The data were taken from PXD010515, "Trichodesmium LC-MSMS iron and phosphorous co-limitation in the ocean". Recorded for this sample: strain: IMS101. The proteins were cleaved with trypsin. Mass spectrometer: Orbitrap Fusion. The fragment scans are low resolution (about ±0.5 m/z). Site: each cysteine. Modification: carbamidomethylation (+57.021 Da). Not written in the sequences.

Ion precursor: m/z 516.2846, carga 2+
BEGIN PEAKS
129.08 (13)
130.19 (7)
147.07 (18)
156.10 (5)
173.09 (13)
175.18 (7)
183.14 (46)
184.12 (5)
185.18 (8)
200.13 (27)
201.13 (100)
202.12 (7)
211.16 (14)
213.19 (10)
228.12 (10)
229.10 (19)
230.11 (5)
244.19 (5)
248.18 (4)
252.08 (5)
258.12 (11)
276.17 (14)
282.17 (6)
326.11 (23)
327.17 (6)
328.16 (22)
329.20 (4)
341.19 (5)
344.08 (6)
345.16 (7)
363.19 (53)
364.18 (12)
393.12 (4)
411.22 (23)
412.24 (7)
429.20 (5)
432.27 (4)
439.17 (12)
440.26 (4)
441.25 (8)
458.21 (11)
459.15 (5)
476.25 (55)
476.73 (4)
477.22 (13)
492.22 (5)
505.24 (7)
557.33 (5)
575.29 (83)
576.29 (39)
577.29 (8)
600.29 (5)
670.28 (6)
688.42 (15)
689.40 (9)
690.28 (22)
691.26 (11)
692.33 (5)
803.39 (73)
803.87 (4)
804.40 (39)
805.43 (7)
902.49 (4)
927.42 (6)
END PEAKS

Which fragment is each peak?
y1+ (147.07), y2+ (276.17), y3+ (363.19), y4+ (476.25), y5+ (575.29), y6+ (688.42), y7+ (803.39), y8+ (902.49), b2+ (229.10), b3+ (344.08), y1-H2O+ (129.08), y2-H2O+ (258.12), y3-H2O+ (345.16), y4-H2O+ (458.21), y5-H2O+ (557.33), b2-H2O+ (211.16), b3-H2O+ (326.11), b4-H2O+ (439.17), a2+ (201.13), a4+ (429.20), y3+ iso1 (364.18), b4-H2O+ iso1 (440.26), y5+ iso1 (576.29), y6+ iso1 (689.40)

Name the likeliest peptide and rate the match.
EVDIVLSEK
How sure: secure

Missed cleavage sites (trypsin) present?
Count: 0.

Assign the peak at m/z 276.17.
m/z 276.17 is identified as y2+, representing the last 2 residues (EK), charge 1+.